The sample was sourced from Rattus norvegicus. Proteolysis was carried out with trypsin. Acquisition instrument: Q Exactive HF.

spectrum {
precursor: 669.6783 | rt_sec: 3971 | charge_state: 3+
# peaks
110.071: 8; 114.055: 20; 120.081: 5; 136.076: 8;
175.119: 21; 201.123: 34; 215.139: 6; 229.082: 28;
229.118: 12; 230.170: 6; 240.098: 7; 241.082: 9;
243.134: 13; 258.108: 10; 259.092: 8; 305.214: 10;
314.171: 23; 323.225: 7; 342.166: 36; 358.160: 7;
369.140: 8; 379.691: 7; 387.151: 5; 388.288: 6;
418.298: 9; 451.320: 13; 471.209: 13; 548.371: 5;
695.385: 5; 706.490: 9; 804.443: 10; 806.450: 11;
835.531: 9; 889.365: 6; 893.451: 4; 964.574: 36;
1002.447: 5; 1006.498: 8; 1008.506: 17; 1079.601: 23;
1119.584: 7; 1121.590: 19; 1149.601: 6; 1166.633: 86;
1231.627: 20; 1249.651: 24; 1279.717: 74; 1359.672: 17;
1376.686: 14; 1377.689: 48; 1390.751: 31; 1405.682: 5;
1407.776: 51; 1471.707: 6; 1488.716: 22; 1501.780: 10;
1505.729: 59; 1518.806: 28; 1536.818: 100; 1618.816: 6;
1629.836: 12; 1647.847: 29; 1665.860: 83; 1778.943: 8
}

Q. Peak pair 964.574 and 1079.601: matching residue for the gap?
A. A gap of 115.027 fits aspartate (D), residue mass 115.027.

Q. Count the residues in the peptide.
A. Peptide length = 14 residues.

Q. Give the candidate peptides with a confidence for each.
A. (ac)-ADLEEQLSDEEK(tmtpro)VR
Est. probability: 99%

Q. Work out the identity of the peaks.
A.
| m/z | ion |
|---|---|
| 1536.818 | y10 |
| 1166.633 | y7 |
| 1665.860 | y11 |
| 1279.717 | y8 |
| 1407.776 | y9 |
| 342.166 | b3 |
| 964.574 | y5 |
| 201.123 | internal LS |
| 1390.751 | y9-NH3 |
| 1647.847 | y11-H2O |
| 1518.806 | y10-H2O |
| 229.082 | b2 |
| 314.171 | a3 |
| 1079.601 | y6 |
| 175.119 | y1 |
| 114.055 | b1 |
| 243.134 | internal LE |
| 471.209 | b4 |
| 229.118 | internal DL |
| 305.214 | whole tag |
| 258.108 | internal EQ |
| 706.490 | y3 |
| 241.082 | internal EE-H2O |
| 835.531 | y4 |
| 369.140 | internal EEQ-H2O |
| 259.092 | internal EE |
| 1778.943 | y12 |
| 358.160 | internal DLE |
| 240.098 | internal EQ-H2O |
| 215.139 | internal LE-CO |
| 1149.601 | y7-NH3 |
| 695.385 | y9-H2O++ |
| 387.151 | internal EEQ |

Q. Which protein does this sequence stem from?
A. F-actin-capping protein subunit alpha-2 (Capza2, Q3T1K5), residues 2 to 15.